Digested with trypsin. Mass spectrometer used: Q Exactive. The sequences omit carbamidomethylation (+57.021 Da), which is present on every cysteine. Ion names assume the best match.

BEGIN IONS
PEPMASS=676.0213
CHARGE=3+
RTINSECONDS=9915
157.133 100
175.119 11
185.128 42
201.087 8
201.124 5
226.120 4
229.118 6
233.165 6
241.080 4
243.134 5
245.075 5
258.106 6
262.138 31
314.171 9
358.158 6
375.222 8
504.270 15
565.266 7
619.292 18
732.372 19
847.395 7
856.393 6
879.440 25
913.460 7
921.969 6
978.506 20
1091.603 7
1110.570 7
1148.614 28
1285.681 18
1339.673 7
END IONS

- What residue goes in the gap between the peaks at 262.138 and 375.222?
  Difference 113.084, in line with leucine or isoleucine (L/I) (residue mass 113.084).

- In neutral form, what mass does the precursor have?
  2025.042 Da, the result of (m/z minus 1.00728) times 3.

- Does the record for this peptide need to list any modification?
  The answer is no.

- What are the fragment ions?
  262.138 y2 +DK | 375.222 y3 +I | 504.270 y4 +E | 619.292 y5 +D | 732.372 y6 +I | 879.440 y7 +F | 978.506 y8 +V | 1091.603 y9 +I | 1148.614 y10 +G | 1285.681 y11 +H | 185.128 b2 +AL | 314.171 b3 +E | 157.133 a2 | 201.087 int(EA) | 201.124 int(VE-CO) | 229.118 int(VE) | 243.134 int(LE) | 245.075 int(DE) | 258.106 int(EQ) | 358.158 int(IDE)

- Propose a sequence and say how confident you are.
  #1 ALEAVEQHGIVFIDEIDK | very strong